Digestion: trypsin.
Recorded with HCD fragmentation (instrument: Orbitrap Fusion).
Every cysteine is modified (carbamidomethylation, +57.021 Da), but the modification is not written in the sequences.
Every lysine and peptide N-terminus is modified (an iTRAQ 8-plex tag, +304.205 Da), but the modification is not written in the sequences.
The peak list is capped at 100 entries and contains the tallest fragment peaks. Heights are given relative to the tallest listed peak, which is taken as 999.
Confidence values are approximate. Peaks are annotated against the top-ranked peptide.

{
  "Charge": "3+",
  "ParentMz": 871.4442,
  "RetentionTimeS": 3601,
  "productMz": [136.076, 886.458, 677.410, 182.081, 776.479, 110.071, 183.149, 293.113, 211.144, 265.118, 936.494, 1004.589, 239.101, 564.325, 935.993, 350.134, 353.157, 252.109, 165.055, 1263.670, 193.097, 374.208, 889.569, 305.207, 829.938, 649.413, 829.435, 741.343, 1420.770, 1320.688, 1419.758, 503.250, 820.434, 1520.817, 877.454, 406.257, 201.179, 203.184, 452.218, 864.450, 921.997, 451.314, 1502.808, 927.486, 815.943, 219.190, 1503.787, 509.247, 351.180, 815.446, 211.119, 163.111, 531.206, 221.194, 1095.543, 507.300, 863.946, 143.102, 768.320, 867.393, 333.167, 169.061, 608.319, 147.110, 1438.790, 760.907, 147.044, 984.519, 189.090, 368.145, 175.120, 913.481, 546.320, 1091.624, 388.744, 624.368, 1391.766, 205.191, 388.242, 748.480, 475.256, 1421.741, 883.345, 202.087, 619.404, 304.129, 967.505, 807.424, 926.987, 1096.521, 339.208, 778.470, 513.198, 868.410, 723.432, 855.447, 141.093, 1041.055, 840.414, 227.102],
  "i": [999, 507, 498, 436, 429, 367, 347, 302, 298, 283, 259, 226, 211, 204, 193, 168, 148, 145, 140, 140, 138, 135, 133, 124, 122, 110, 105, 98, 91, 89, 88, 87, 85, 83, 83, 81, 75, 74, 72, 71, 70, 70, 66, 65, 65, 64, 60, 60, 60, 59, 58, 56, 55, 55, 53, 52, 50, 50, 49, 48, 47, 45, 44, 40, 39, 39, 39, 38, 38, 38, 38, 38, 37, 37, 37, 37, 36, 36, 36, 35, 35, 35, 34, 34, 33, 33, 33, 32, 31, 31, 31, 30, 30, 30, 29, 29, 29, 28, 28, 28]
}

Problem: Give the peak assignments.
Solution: 182.081 = y1, 239.101 = y2, 368.145 = y3, 531.206 = y4, 741.343 = y6, 840.414 = y7, 406.257 = b1, 507.300 = b2, 564.325 = b3, 677.410 = b4, 776.479 = b5, 889.569 = b6, 1004.589 = b7, 936.494 = b16(2+), 350.134 = y3-H2O, 513.198 = y4-H2O, 546.320 = b3-H2O, 927.486 = b16-H2O(2+), 649.413 = a4, 748.480 = a5, 183.149 = internal PI-CO, 211.144 = internal PI, 265.118 = internal YE-CO, 293.113 = internal YE, 374.208 = internal PIY, 503.250 = internal PIYE, 110.071 = imm(H), 136.076 = imm(Y)

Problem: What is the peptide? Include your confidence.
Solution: {"TTGIVLDTGDGVTHTVPIYEGY": "confident"}